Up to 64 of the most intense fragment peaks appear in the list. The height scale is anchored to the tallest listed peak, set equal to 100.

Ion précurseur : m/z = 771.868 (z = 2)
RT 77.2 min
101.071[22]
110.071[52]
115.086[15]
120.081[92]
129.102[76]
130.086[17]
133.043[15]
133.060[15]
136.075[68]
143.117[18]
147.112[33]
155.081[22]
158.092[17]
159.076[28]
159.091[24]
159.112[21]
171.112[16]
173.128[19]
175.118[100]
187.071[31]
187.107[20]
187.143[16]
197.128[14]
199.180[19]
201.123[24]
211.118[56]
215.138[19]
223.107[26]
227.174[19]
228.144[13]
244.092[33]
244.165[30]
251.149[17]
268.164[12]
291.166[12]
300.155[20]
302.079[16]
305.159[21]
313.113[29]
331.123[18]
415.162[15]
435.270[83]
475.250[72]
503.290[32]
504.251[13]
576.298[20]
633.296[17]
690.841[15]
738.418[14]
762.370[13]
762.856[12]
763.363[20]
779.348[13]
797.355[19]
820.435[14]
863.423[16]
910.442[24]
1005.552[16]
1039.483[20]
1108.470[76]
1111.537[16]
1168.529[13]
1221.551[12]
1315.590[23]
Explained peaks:
ion	m/z
immonium F	120.081
immonium C(cam)	133.043
y1-17	158.092
y1	175.118
b2-17	211.118
b2	228.144
y2-17	305.159
y3	435.270
b4	504.251
b5	633.296
precursor-18^2	762.856
precursor-17^2	763.363
y6-18	779.348
y6	797.355
y7	910.442
y8	1039.483
b9	1108.470
y9	1168.529
b10	1221.551
y10	1315.590
Potential peptides:
#1 ARFEELC(+57.02)SDLFR: firm, 99%
Formula: C67H103N19O21S | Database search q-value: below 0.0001 | Residues whose order the peaks leave open: A1-R2, C7-D9

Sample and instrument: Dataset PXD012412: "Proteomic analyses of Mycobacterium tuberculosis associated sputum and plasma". Organisms in this study: Mycobacterium tuberculosis and Homo sapiens. The sample: extract: FASP tryptic digest. The proteins underwent trypsin digestion. MS/MS on Q Exactive, fragmentation by HCD.